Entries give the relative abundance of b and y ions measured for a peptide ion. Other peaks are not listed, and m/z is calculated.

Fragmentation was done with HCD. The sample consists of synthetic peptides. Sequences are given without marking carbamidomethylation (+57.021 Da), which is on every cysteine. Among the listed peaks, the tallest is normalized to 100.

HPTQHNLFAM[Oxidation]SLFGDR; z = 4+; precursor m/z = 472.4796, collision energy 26
175.119 11 y1
235.119 4 b2
247.622 5 y4 2+
347.167 27 y3
358.167 6 b6 2+
398.522 6 b10 3+
414.709 11 b7 2+
488.243 23 b8 2+
494.236 100 y4
523.762 49 b9 2+
597.280 25 b10 2+
607.320 4 y5
640.796 19 b11 2+
694.352 9 y6
975.480 4 b8

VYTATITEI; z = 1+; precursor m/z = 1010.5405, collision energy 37
263.139 100 b2
364.187 53 b3
435.224 8 b4
536.271 6 b5

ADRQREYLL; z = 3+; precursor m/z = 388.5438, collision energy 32
132.102 28 y1
187.071 2 b2
245.186 1 y2
314.170 19 b5 2+
343.172 4 b3
378.691 100 b6 2+
460.223 58 b7 2+
516.765 8 b8 2+
756.375 2 b6
919.438 4 b7

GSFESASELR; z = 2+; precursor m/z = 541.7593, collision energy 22
145.061 6 b2
175.119 7 y1
288.203 13 y2
292.129 13 b3
331.677 1 y6 2+
396.198 2 y7 2+
417.246 10 y3
421.172 25 b4
469.733 71 y8 2+
504.278 42 y4
508.204 10 b5
513.249 5 y9 2+
575.315 39 y5
579.241 7 b6
662.347 100 y6
666.273 2 b7
791.389 43 y7
795.316 1 b8
908.400 1 b9
938.458 7 y8

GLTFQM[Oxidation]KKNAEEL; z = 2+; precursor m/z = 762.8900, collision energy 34
132.102 25 y1
171.113 91 b2
261.145 11 y2
272.160 100 b3
390.187 3 y3
419.229 8 b4
461.224 2 y4
475.760 1 b8 2+
489.750 2 y8 2+
532.781 5 b9 2+
547.287 8 b5
553.779 3 y9 2+
568.300 7 b10 2+
575.267 2 y5
627.313 12 y10 2+
632.821 8 b11 2+
677.837 12 y11 2+
694.323 3 b6
697.343 7 b12 2+
703.362 22 y6
734.379 2 y12 2+
822.418 2 b7
831.457 17 y7
950.513 4 b8
978.492 11 y8
1064.556 3 b9
1106.551 5 y9
1135.593 3 b10
1253.620 5 y10
1264.635 3 b11
1354.667 3 y11

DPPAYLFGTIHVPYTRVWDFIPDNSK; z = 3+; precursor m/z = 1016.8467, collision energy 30
147.113 5 y1
213.087 28 b2
234.145 7 y2
310.140 22 b3
348.188 20 y3
381.177 32 b4
463.215 3 y4
544.240 23 b5
560.267 100 y5
561.267 24 y9 2+
657.324 30 b6
673.352 5 y6
739.375 1 y12 2+
804.393 15 b7
820.420 18 y7
861.414 6 b8
869.433 22 y14 2+
918.968 7 y15 2+
935.447 4 y8
962.462 3 b9
964.507 2 b17 2+
987.497 12 y16 2+
1044.039 5 y17 2+
1057.547 10 b18 2+
1094.563 4 y18 2+
1115.060 3 b19 2+
1121.526 1 y9
1123.074 15 y19 2+
1188.594 11 b20 2+
1196.608 20 y20 2+
1212.605 3 b11
1245.136 5 b21 2+
1253.150 15 y21 2+
1293.663 3 b22 2+
1311.673 5 b12
1334.682 7 y22 2+
1351.176 2 b23 2+
1418.726 15 y24 2+
1737.859 10 y14
1836.928 1 y15

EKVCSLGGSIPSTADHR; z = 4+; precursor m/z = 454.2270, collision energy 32
175.119 18 y1
249.625 1 y4 2+
258.145 5 b2
261.796 5 y7 3+
300.148 1 y5 2+
312.178 78 y2
343.664 4 y6 2+
357.213 2 b3
392.191 68 y7 2+
427.205 7 y3
448.733 5 y8 2+
498.242 11 y4
549.270 4 y11 2+
599.290 20 y5
604.276 11 b5
686.322 33 y6
717.360 1 b6
783.374 100 y7
918.435 2 b9